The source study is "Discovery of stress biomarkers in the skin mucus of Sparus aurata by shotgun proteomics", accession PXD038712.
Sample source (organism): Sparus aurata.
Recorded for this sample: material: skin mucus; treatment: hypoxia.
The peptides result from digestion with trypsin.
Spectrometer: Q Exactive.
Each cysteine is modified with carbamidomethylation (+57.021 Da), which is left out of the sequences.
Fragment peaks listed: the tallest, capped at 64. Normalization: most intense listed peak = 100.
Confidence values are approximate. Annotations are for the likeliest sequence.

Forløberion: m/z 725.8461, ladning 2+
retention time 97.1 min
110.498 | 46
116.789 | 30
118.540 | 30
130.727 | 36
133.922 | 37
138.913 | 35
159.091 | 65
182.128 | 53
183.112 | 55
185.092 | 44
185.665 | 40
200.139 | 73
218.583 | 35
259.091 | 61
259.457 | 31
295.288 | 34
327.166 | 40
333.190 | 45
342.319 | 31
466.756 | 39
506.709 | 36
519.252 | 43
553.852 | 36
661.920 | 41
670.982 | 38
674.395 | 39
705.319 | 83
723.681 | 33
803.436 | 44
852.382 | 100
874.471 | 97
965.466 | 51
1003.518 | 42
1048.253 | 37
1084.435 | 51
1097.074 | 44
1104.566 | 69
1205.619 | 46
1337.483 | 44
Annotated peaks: y7 852.382, y6 705.319, a2 200.139, imm. W 159.091, y8 965.466, y2 333.190, y4 519.252
Peptide: QVEEIFGEDAWK
Certainty: 90%
Alternative assignments: none
Monoisotopic mass: 1449.6776 Da; Mass error: +0.0 ppm; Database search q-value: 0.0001; Measured neutral mass: 1449.678 Da